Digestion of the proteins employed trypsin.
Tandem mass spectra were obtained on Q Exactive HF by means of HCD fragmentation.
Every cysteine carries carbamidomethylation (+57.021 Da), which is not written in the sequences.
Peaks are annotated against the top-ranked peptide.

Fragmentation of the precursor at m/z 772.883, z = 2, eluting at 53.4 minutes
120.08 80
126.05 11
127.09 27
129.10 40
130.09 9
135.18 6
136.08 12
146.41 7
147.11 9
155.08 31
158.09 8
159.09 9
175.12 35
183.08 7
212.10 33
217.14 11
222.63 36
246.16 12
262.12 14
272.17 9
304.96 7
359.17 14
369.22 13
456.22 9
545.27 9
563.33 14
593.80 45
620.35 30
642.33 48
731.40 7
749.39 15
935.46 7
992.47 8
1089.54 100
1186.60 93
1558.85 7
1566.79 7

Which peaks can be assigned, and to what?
[(1089.54, "y10+"), (1186.60, "y11+"), (120.08, "imm(F)"), (642.33, "y12++"), (593.80, "y11++"), (175.12, "y1+"), (212.10, "internal-GGP"), (155.08, "internal-GP"), (620.35, "y6+"), (127.09, "internal-GP-CO"), (749.39, "y7+"), (262.12, "b3+"), (563.33, "y5+"), (359.17, "b4+"), (369.22, "y3+"), (272.17, "y2+"), (545.27, "y10++"), (159.09, "imm(W)"), (456.22, "b5+"), (992.47, "y9+"), (158.09, "y1-NH3+"), (935.46, "y8+")]

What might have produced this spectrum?
FGGPPPGWEGPPPPR (confidence 99%)

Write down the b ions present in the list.
b3, b4 and b5.

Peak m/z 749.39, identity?
The signal at m/z 749.39 corresponds to y7+, namely the last 7 residues (EGPPPPR), charge 1+.

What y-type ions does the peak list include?
y1, y2, y3, y5, y6, y7, y8, y9, y10, y11 and y12.